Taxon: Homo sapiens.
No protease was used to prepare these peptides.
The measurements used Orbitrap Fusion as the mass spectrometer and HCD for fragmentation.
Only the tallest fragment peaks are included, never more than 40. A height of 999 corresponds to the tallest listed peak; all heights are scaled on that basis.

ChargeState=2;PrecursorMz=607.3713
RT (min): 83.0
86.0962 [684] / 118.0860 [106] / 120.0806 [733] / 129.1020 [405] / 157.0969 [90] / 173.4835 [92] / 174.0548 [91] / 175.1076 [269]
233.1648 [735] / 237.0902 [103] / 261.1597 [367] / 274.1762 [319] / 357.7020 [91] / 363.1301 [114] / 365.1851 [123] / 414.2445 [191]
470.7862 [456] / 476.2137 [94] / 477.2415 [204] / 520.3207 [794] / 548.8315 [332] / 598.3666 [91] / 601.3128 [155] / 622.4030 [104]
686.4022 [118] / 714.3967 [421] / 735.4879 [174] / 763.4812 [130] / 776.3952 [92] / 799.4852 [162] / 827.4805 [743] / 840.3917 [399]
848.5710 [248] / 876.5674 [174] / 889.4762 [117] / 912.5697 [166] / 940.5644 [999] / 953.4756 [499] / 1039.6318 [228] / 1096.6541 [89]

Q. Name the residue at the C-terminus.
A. Valine, V.

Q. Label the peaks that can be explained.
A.
ion	m/z
y1	118.0860
y2	175.1076
y3	274.1762
b5	601.3128
b6	714.3967
b6 2+	357.7020
b7	827.4805
b7 2+	414.2445
b8	940.5644
b8 2+	470.7862
b9	1039.6318
b9 2+	520.3207
b10	1096.6541
b10 2+	548.8315
y2-H2O	157.0969
b7-CH4SO	763.4812
b8-CH4SO	876.5674
a6	686.4022
a7	799.4852
a8	912.5697
prec-H2O 2+	598.3666
immonium L/I	86.0962

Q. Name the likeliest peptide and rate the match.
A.
* RLPM(+15.99)SIIIVGV, probability 0.99

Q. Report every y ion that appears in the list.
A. y1, y2 and y3.

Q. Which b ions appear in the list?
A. b5, b6, b7, b8, b9 and b10.

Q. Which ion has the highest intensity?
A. Assignment for m/z 940.5644: b8, i.e. the first 8 residues (RLPMSIII), charge 1+.

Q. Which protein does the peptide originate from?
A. Copine-3 (CPNE3, O75131), residues 446 to 456; number of other genes with the same peptide: 2.